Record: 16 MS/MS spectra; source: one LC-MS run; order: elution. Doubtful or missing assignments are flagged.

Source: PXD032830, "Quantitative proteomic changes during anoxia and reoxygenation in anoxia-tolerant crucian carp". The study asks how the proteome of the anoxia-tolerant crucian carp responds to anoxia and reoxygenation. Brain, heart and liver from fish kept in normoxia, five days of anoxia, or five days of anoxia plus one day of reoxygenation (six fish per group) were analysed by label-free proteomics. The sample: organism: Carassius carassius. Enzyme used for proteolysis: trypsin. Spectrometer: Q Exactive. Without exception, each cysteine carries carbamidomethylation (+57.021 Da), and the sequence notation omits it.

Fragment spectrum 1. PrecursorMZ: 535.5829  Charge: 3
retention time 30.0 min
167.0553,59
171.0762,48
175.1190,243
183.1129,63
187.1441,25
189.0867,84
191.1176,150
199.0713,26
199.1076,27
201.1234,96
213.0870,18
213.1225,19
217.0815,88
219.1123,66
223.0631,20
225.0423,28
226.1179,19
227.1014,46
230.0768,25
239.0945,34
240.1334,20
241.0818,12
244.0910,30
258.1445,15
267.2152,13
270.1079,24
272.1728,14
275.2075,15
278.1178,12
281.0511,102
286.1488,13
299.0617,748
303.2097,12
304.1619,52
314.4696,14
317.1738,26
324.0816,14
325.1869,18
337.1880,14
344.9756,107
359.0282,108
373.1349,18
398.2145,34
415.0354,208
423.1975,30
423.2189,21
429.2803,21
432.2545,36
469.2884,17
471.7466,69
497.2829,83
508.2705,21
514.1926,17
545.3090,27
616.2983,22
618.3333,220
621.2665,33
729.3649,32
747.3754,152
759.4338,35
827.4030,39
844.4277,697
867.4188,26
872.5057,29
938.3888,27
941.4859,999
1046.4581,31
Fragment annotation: y7 at 941.4859 | y6 at 844.4277 | y1 at 175.1190 | y4 at 618.3333 | y5 at 747.3754 | a2 at 191.1176 | int SE at 217.0815 | int SE-28 at 189.0867 | b2 at 219.1123 | y2 at 304.1619 | int PE at 227.1014 | y6-17 at 827.4030 | y3 at 432.2545 | y5-18 at 729.3649 | int EN at 244.0910 | int PE-28 at 199.1076 | int SE-18 at 199.0713 | int ND at 230.0768 | int KE-18 at 240.1334 | int DP at 213.0870 | int KE at 258.1445 | y2-18 at 286.1488
Candidate: FASENDPPEWKER
Reliability: 99%
Matched intensity: 56%

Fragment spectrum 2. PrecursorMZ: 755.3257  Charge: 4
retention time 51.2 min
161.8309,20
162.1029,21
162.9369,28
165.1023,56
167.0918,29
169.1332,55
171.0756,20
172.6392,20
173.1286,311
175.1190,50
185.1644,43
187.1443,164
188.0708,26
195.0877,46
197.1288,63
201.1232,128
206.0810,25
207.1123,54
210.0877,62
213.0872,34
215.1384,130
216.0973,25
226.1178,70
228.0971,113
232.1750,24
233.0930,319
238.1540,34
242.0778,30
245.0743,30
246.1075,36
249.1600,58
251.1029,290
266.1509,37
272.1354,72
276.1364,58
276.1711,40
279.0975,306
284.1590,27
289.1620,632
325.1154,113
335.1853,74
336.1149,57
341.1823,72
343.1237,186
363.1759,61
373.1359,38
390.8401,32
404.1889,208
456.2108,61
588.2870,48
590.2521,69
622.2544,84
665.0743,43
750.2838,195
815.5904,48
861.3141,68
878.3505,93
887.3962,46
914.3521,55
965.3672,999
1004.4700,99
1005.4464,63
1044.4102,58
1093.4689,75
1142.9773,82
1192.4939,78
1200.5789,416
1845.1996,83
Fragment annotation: y8 at 965.3672 | y2 at 289.1620 | b2 at 279.0975 | a2 at 251.1029 | y3 at 404.1889 | y6 at 750.2838 | int TI-28 at 187.1443 | int TI at 215.1384 | int GST-18 at 228.0971 | y7 at 878.3505 | y9 at 1093.4689 | y2-17 at 272.1354 | int PAG at 226.1178 | y5 at 590.2521 | y7-17 at 861.3141 | int VP at 197.1288 | int PAGH at 363.1759 | b3 at 336.1149 | int VP-28 at 169.1332 | y1 at 175.1190 | int GH at 195.0877 | int FK at 276.1711 | int GST at 246.1075 | int GH-28 at 167.0918 | int SQ at 216.0973
Candidate: YDGSTIVPAGHGSDYEEFKSQCADDNR
Reliability: 90%
Matched intensity: 55%

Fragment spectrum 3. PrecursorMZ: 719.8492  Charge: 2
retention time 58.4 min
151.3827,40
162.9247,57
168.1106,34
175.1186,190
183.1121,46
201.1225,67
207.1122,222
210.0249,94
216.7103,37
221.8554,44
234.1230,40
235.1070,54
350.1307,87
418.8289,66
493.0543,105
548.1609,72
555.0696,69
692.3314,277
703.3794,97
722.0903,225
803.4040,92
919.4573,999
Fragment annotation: y11 at 919.4573 | y8 at 692.3314 | a2 at 207.1122 | y1 at 175.1186 | b3 at 350.1307 | int LS at 201.1225 | b2 at 235.1070 | int LS-18 at 183.1121
Candidate: SFDGIGGLSGGGATSR
Reliability: 90%
Matched intensity: 64%

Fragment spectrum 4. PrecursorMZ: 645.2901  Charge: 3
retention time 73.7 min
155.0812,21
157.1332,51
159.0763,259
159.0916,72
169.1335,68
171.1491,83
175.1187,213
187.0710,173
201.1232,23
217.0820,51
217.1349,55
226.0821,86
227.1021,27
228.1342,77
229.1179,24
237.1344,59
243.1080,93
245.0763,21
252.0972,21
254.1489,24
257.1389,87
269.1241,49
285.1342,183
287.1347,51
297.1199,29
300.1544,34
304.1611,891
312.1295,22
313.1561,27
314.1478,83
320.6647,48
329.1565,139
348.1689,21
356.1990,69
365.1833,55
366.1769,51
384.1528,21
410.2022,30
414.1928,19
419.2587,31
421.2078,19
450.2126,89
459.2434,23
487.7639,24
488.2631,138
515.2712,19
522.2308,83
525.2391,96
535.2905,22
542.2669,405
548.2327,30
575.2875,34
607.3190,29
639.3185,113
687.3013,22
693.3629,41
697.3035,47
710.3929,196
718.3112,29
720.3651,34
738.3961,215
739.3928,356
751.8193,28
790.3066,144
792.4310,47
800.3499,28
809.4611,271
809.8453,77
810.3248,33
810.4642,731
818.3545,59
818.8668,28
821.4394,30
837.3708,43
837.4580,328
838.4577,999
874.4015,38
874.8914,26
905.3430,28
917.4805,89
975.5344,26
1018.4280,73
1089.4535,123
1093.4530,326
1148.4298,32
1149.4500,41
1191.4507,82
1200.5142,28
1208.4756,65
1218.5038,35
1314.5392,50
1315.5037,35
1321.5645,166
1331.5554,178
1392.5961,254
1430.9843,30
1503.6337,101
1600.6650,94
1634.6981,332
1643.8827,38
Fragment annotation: y2 at 304.1611 | y13 at 1634.6981 | y8 at 1093.4530 | a2 at 159.0763 | y11 at 1392.5961 | y1 at 175.1187 | b2 at 187.0710 | y10 at 1321.5645 | y12-17 at 1503.6337 | y9-17 at 1191.4507 | y9 at 1208.4756 | y2-17 at 287.1347 | y14^2 at 874.4015 | b3 at 300.1544 | y4 at 575.2875 | y12-18^2 at 751.8193 | y5-17 at 687.3013 | b4 at 414.1928
Candidate: DALNQALDEEMERDER
Reliability: 99%
Matched intensity: 29%

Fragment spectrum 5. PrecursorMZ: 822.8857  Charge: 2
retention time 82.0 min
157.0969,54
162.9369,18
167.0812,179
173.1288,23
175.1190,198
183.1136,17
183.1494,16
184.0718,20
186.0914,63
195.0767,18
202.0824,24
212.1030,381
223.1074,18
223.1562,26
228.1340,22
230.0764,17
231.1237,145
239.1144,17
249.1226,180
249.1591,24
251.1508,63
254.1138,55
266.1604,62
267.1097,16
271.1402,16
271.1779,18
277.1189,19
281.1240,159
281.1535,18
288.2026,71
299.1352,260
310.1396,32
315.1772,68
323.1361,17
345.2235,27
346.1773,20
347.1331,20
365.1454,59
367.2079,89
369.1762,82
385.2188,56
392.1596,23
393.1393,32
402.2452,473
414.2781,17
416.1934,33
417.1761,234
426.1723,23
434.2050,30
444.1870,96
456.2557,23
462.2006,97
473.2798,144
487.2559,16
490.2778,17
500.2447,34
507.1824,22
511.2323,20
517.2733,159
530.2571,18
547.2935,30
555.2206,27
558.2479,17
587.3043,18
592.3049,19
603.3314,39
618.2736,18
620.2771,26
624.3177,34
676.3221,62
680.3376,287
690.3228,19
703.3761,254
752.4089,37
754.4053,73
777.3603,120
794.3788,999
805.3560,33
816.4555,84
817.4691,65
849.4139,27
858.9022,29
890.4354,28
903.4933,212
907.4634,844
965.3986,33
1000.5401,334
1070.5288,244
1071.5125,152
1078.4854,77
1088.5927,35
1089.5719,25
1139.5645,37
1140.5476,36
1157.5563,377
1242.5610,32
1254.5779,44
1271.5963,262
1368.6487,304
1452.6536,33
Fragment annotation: y6 at 794.3788 | y7 at 907.4634 | y3 at 402.2452 | int PN at 212.1030 | y9 at 1157.5563 | y11 at 1368.6487 | y5 at 680.3376 | y10 at 1271.5963 | int PNS at 299.1352 | y8 at 1070.5288 | y1 at 175.1190 | a2 at 249.1226 | int PNS-18 at 281.1240 | y4 at 517.2733 | y6-17 at 777.3603 | int PNSY at 462.2006 | y2 at 288.2026 | y11-17^2 at 676.3221 | int NSY at 365.1454 | y3-17 at 385.2188 | y10-17 at 1254.5779 | y4-17 at 500.2447 | b12-18 at 1452.6536 | int NYD at 393.1393 | y7-17 at 890.4354 | int NS at 202.0824 | int NYDN at 507.1824 | int IN at 228.1340 | a3 at 346.1773 | int NS-18 at 184.0718 | int NSY-18 at 347.1331 | b2 at 277.1189 | y2-17 at 271.1779 | int DN at 230.0764
Candidate: FEPNSYINYDNLR
Reliability: 99%
Matched intensity: 62%

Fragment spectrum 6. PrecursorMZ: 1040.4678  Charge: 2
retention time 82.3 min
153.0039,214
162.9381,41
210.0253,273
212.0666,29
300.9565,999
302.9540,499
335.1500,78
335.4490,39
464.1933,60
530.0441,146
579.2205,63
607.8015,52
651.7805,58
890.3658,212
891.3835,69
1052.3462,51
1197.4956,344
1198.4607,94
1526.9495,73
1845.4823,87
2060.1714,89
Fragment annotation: y10 at 1197.4956 | y7 at 890.3658 | y2 at 335.1500 | y4 at 579.2205 | y3 at 464.1933
Candidate: LDNNEALLGSYPVDDECR
Reliability: 90%
Matched intensity: 21%

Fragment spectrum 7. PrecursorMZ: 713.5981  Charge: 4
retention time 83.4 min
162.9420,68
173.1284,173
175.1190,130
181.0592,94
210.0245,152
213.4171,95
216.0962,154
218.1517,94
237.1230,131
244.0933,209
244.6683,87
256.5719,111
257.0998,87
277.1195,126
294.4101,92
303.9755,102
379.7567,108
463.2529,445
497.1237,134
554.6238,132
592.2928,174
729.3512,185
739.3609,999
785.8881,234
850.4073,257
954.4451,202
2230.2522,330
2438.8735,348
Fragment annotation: y7 at 739.3609 | y5 at 463.2529 | y8-17 at 850.4073 | b14^2 at 785.8881 | b2 at 244.0933 | y9 at 954.4451 | b13^2 at 729.3512 | y6 at 592.2928 | a2 at 216.0962 | int FE at 277.1195 | y2 at 218.1517
Candidate: DQKLSELDDRADALQAGASQFESSAAK
Reliability: 90%
Matched intensity: 56%

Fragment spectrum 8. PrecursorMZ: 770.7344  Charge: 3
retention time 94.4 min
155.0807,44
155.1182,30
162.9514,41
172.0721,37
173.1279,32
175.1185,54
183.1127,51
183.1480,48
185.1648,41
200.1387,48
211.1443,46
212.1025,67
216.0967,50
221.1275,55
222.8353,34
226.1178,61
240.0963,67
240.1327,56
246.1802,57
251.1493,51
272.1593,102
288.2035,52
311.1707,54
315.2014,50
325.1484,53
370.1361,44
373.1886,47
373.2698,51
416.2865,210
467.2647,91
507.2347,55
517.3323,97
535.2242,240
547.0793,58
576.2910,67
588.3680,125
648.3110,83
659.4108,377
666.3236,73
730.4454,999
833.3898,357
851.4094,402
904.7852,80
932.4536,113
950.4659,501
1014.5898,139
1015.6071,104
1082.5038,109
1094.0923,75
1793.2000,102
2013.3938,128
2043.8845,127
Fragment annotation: y8 at 730.4454 | b10 at 950.4659 | b9 at 851.4094 | y7 at 659.4108 | b9-18 at 833.3898 | b5-18 at 535.2242 | y4 at 416.2865 | y11 at 1014.5898 | y6 at 588.3680 | b10-18 at 932.4536 | int TGL at 272.1593 | y5 at 517.3323 | b6-18 at 648.3110 | b6 at 666.3236 | b2-18 at 240.0963 | y2 at 246.1802 | b6-17^2 at 325.1484 | int HL at 251.1493 | int SGA at 216.0967 | int GN at 172.0721
Candidate: EQASHLGGAVMSGAGNIAAATGLVK
Reliability: 90%
Matched intensity: 67%

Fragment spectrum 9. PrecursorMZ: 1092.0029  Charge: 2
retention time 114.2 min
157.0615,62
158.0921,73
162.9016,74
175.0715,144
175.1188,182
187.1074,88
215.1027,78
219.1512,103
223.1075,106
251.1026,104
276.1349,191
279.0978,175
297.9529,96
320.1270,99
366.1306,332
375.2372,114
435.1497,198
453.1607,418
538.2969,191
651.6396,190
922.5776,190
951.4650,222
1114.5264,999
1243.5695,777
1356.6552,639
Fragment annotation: y9 at 1114.5264 | y10 at 1243.5695 | y11 at 1356.6552 | b4 at 453.1607 | int SYD at 366.1306 | y8 at 951.4650 | b4-18 at 435.1497 | y4 at 538.2969 | int FQ at 276.1349 | y1 at 175.1188 | int YD at 279.0978 | b2 at 175.0715 | y3 at 375.2372 | int SY-28 at 223.1075 | int SY at 251.1026 | b3-18 at 320.1270 | int DV-28 at 187.1074 | int DV at 215.1027 | y1-17 at 158.0921 | b2-18 at 157.0615
Candidate: SSYDVFQLEYNNNAYSLR
Reliability: 99%
Matched intensity: 89%

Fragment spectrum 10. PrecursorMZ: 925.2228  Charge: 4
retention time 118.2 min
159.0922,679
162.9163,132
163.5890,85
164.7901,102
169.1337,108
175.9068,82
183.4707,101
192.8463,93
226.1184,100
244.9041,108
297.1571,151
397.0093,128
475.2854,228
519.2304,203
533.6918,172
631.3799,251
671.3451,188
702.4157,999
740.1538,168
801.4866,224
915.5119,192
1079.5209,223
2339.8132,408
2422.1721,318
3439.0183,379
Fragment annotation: y7 at 702.4157 | Imm-W at 159.0922 | y6 at 631.3799 | y4 at 475.2854 | y8 at 801.4866 | b21^2 at 1079.5209 | y9 at 915.5119
Candidate: LGIHSSSFNGYILGEHGDSSVPVWSGVNVAGVSLQK
Reliability: 60%
Other contenders: anything else (40%)

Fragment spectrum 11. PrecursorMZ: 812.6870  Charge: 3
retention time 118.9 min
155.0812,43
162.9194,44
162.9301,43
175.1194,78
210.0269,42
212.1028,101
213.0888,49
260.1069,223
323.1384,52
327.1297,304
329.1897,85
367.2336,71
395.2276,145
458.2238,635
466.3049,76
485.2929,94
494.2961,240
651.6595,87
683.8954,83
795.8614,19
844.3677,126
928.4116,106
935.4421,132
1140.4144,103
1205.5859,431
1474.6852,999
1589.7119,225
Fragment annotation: y13 at 1474.6852 | y10 at 1205.5859 | y14 at 1589.7119 | int MQ at 260.1069 | y15-17^2 at 844.3677 | y8-17 at 928.4116 | y4 at 485.2929 | y3 at 329.1897 | y1 at 175.1194 | int GP at 155.0812
Candidate: [+42.0106]-MMQEGLDDGPDFLSEEDRGPR
Reliability: 90%
Matched intensity: 52%

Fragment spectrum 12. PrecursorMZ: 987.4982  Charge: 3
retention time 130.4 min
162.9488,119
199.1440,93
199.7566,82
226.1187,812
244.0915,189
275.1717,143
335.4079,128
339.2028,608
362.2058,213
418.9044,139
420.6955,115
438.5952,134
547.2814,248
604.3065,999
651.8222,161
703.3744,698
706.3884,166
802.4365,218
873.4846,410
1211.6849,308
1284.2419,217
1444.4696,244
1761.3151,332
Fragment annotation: y7 at 604.3065 | int PQ at 226.1187 | y8 at 703.3744 | int LPQ at 339.2028 | y10 at 873.4846 | y13 at 1211.6849 | y6 at 547.2814 | y9 at 802.4365 | y4 at 362.2058 | int QD at 244.0915 | y3 at 275.1717 | int VV at 199.1440
Candidate: LQDAFSSIGQSCNLDLPQIAVVGGQSAGK
Reliability: 90%
Matched intensity: 73%

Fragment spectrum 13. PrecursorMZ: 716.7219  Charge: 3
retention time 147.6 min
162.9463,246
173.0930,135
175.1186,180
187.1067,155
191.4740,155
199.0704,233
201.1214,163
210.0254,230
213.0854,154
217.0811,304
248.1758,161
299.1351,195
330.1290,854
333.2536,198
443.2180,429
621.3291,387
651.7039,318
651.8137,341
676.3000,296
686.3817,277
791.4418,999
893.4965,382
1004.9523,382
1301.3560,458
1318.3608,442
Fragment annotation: y7 at 791.4418 | b3 at 330.1290 | b4 at 443.2180 | y5 at 621.3291 | y1 at 175.1186 | a2 at 173.0930
Candidate: [+42.0106]-ASEIALLSVSDKTGLVEFAR
Reliability: 45%
Other contenders: [+42.0106]-ASELALLSVSDKTGLVEFAR (45%)
Mass alone cannot separate the I and L versions.

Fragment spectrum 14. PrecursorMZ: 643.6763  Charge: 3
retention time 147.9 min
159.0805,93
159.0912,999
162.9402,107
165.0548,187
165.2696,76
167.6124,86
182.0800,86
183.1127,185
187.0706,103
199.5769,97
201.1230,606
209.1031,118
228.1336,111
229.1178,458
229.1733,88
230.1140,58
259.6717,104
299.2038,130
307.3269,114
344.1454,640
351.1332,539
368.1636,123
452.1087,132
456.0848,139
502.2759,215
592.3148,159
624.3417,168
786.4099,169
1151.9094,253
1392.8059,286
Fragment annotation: b3 at 344.1454 | a2 at 201.1230 | b2 at 229.1178 | y4 at 502.2759 | y3^2 at 183.1127 | int GGL at 228.1336
Candidate: IDDLVGGLMALSELHAFK
Reliability: 60%
Other contenders: anything else (40%)

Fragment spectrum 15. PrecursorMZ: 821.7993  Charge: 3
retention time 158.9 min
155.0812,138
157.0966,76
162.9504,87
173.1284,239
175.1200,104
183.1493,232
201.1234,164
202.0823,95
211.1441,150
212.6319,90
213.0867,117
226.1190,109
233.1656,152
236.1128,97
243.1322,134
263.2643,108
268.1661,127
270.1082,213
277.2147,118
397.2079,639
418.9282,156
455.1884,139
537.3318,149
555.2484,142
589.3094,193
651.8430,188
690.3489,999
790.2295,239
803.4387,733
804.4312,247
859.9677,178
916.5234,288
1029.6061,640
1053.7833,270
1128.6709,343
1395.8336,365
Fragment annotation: y6 at 690.3489 | y7 at 803.4387 | y9 at 1029.6061 | int PLAD at 397.2079 | y13 at 1395.8336 | y10 at 1128.6709 | y8 at 916.5234 | a2 at 173.1284 | int PL-28 at 183.1493 | int DPG at 270.1082 | y5 at 589.3094 | b2 at 201.1234 | int PL at 211.1441 | int PG at 155.0812 | int LE at 243.1322 | int AVP at 268.1661 | int DP at 213.0867 | y1 at 175.1200 | int NS at 202.0823
Candidate: SLEATAVPLADPGLVILITNSNVR
Reliability: 90%
Matched intensity: 70%

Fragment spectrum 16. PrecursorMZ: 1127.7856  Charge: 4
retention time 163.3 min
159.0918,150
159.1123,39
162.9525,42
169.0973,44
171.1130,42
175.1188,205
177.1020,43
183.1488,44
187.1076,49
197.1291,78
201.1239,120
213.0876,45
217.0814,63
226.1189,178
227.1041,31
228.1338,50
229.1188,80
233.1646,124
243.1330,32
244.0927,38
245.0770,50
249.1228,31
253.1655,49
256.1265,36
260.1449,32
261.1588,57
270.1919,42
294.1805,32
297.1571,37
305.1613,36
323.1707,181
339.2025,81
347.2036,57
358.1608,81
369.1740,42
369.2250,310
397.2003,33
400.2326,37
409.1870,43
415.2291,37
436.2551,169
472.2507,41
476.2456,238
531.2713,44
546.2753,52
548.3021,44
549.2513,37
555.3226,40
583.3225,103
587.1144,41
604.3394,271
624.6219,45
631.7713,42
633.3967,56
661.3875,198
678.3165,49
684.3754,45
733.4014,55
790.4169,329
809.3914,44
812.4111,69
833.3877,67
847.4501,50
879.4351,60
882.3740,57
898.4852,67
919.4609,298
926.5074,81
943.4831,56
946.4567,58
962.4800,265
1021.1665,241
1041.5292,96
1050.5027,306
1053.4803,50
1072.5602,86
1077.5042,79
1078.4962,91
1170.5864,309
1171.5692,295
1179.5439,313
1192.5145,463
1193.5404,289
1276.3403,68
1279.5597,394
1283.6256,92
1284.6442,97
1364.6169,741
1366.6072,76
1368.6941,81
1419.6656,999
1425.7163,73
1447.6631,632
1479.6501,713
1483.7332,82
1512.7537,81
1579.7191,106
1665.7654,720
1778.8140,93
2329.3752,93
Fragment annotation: y11 at 1364.6169 | y14 at 1665.7654 | y12 at 1479.6501 | b13 at 1447.6631 | b10 at 1192.5145 | b11 at 1279.5597 | y6 at 790.4169 | y9 at 1179.5439 | y8 at 1050.5027 | y7 at 919.4609 | y5 at 604.3394 | b8 at 962.4800 | y26^3 at 1021.1665 | y4 at 476.2456 | y1 at 175.1188 | b5 at 661.3875 | int PPQ at 323.1707 | int PQ at 226.1189 | int PPQL at 436.2551 | Imm-W at 159.0918 | int LF-28 at 233.1646 | int LS at 201.1239 | int PPQLF at 583.3225 | y15 at 1778.8140 | int PQL at 339.2025 | int ELD at 358.1608 | int LD at 229.1188 | b9 at 1077.5042 | y14^2 at 833.3877 | int ED-28 at 217.0814 | y16^2 at 946.4567 | int LF at 261.1588 | y3 at 347.2036 | int ED at 245.0770 | b7 at 847.4501 | int SV at 187.1076 | b2-17 at 253.1655 | int PPQLFT at 684.3754 | b4-17 at 531.2713 | int PA at 169.0973 | b4 at 548.3021 | int LG at 171.1130 | b11-17^2 at 631.7713 | b2 at 270.1919 | int SV-28 at 159.1123 | b7-18^2 at 415.2291 | b3-17 at 400.2326 | int SPA at 256.1265 | int EL at 243.1330 | int FT at 249.1228
Candidate: IRFMLGEDDDSPAPPQLFTELDELLSVDGQEMEWKETAR
Reliability: 99%
Matched intensity: 64%